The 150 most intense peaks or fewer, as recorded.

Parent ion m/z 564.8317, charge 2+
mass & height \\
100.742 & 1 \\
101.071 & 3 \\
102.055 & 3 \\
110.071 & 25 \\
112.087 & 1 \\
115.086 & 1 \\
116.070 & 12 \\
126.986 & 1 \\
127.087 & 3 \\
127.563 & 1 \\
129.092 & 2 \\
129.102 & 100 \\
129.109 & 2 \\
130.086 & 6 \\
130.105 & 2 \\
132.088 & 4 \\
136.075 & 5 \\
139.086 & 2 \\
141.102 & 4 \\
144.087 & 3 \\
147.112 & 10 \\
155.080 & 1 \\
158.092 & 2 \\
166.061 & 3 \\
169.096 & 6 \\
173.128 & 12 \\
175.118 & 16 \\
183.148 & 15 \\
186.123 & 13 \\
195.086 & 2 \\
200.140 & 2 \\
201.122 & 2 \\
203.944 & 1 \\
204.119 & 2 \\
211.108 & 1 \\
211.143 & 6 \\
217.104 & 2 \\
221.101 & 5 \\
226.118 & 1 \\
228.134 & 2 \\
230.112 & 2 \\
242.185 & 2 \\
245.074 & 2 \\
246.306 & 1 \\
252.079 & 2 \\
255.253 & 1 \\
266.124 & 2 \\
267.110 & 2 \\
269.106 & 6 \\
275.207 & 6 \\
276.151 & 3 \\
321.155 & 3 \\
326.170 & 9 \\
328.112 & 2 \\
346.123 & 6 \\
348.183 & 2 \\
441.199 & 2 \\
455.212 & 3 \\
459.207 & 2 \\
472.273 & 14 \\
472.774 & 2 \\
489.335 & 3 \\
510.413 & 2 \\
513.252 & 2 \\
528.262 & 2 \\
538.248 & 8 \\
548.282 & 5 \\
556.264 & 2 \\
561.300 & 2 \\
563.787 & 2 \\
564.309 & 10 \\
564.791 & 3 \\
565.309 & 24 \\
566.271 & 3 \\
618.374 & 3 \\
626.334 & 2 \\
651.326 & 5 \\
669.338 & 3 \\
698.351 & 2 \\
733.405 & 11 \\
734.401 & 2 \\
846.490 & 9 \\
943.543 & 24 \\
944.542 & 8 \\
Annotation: y1 147.112, y2 275.207, y4 489.335, y5 618.374, y6 733.405, y7 846.490, y8 943.543, y8++ 472.273, b2 186.123, y1-H2O 129.102, y1-NH3 130.086, b2-NH3 169.096, int(PLD) 326.170, int(DET-H2O) 328.112, int(DET) 346.123, int(PLDE) 455.212, int(LDET) 459.207, int(PLDETL) 669.338, imm(E) 102.055, y1-H2O 13C 130.105, y8++ 13C 472.774, y8 13C 944.542
First choice: GKPLDETLKK
Probability: 99%
Close rivals: n/a
Modifications: none; Chemical formula: C50H89N13O16; Matched intensity: 49%; Cleavages seen: 7 of 9; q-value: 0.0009; Order not shown by the fragments: G1-K2, T7-L8

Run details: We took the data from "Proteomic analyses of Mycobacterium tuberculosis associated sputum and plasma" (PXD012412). Organisms in this study: Mycobacterium tuberculosis and Homo sapiens. Sample conditions: extract: FASP tryptic digest. Digestion protease: trypsin. Instrument: Q Exactive, HCD.